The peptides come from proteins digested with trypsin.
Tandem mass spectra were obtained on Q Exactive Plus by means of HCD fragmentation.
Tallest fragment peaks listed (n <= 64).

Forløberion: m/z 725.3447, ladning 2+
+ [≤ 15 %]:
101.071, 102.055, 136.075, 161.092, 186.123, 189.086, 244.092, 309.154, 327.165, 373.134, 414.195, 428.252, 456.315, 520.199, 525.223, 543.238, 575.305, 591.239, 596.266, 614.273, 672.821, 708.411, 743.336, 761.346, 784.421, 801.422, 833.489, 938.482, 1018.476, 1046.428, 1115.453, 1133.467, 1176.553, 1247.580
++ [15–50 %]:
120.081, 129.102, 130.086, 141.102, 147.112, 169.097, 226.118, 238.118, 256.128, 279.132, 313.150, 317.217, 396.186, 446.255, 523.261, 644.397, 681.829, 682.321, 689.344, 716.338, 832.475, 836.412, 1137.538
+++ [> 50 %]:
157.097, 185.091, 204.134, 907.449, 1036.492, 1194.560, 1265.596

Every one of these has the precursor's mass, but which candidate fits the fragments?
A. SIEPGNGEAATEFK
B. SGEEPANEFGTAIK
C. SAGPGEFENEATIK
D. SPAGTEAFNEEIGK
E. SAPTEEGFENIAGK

D fits best. Matches (b and y ions) = 2 for A, 2 for B, 4 for C, 21 for D and 5 for E.

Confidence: 99%
Peak assignments: 147.112 y_1 +K, 204.134 y_2 +G, 317.217 y_3 +I, 446.255 y_4 +E, 575.305 y_5 +E, 689.344 y_6 +N, 836.412 y_7 +F, 907.449 y_8 +A, 1036.492 y_9 +E, 1137.538 y_10 +T, 1194.560 y_11 +G, 1265.596 y_12 +A, 681.829 y_13++ +P, 185.091 b_2 +SP, 256.128 b_3 +A, 313.150 b_4 +G, 414.195 b_5 +T, 543.238 b_6 +E, 614.273 b_7 +A, 761.346 b_8 +F, 1133.467 b_11 +NEE, 129.102 y_1-H2O, 130.086 y_1-NH3, 186.123 y_2-H2O, 428.252 y_4-H2O, 1018.476 y_9-H2O, 1176.553 y_11-H2O, 1247.580 y_12-H2O, 672.821 y_13-H2O++, 238.118 b_3-H2O, 396.186 b_5-H2O, 525.223 b_6-H2O, 596.266 b_7-H2O, 743.336 b_8-H2O, 1115.453 b_11-H2O, 157.097 a_2, 716.338 precursor-H2O++, 141.102 int. PA-CO, 169.097 int. PA, 226.118 int. PAG, 244.092 int. NE, 327.165 int. PAGT, 373.134 int. NEE, 520.199 int. FNEE, 102.055 imm(E), 120.081 imm(F)